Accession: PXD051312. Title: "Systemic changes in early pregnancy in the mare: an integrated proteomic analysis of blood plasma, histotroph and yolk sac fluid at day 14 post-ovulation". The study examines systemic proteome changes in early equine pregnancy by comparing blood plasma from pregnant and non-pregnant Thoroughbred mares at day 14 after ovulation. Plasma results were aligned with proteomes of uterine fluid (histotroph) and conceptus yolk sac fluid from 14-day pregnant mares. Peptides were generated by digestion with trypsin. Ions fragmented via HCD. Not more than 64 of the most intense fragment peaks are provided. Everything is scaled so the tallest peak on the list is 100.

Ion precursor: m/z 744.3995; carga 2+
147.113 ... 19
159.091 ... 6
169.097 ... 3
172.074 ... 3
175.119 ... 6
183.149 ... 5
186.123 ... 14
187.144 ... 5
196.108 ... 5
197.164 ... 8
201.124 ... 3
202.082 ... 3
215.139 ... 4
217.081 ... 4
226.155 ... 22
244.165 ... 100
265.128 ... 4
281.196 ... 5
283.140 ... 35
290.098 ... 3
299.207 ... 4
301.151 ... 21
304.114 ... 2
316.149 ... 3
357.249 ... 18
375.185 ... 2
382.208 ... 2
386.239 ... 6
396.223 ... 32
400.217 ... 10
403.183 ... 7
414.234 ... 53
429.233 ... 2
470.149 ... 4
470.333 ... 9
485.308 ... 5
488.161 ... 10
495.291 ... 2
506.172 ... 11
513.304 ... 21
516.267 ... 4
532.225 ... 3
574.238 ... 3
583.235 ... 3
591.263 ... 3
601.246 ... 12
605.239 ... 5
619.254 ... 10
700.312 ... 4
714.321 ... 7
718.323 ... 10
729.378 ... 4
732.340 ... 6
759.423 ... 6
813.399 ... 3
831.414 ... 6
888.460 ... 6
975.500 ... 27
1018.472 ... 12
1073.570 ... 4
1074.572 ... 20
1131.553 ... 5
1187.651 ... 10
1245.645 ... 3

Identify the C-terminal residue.
Lysine (K)

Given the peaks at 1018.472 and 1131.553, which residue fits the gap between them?
The spacing of 113.081 matches leucine or isoleucine (L/I), whose residue mass is 113.084.

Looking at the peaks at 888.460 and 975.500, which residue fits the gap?
The spacing comes out at 87.040. That corresponds to serine (S), residue mass 87.032.

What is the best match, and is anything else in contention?
DGKLVSESSDILPK
Probability correct: 99%

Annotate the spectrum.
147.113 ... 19 y1
159.091 ... 6 ?
169.097 ... 3 ?
172.074 ... 3 ?
175.119 ... 6 ?
183.149 ... 5 ?
186.123 ... 14 int(GK)
187.144 ... 5 ?
196.108 ... 5 ?
197.164 ... 8 ?
201.124 ... 3 ?
202.082 ... 3 ?
215.139 ... 4 ?
217.081 ... 4 int(SE)
226.155 ... 22 y2-H2O
244.165 ... 100 y2
265.128 ... 4 ?
281.196 ... 5 ?
283.140 ... 35 b3-H2O
290.098 ... 3 int(SSD)
299.207 ... 4 int(GKL)
301.151 ... 21 b3
304.114 ... 2 int(SES)
316.149 ... 3 int(VSE)
357.249 ... 18 y3
375.185 ... 2 ?
382.208 ... 2 ?
386.239 ... 6 a4
396.223 ... 32 b4-H2O
400.217 ... 10 ?
403.183 ... 7 int(VSES)
414.234 ... 53 b4
429.233 ... 2 int(LVSE)
470.149 ... 4 ?
470.333 ... 9 y4
485.308 ... 5 a5
488.161 ... 10 ?
495.291 ... 2 b5-H2O
506.172 ... 11 ?
513.304 ... 21 b5
516.267 ... 4 ?
532.225 ... 3 ?
574.238 ... 3 ?
583.235 ... 3 ?
591.263 ... 3 ?
601.246 ... 12 ?
605.239 ... 5 ?
619.254 ... 10 ?
700.312 ... 4 ?
714.321 ... 7 ?
718.323 ... 10 ?
729.378 ... 4 b7
732.340 ... 6 ?
759.423 ... 6 y7
813.399 ... 3 ?
831.414 ... 6 ?
888.460 ... 6 y8
975.500 ... 27 y9
1018.472 ... 12 b10
1073.570 ... 4 ?
1074.572 ... 20 y10
1131.553 ... 5 b11
1187.651 ... 10 y11
1245.645 ... 3 ?

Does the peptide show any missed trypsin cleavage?
Missed cleavages: 1; C-terminal to K3.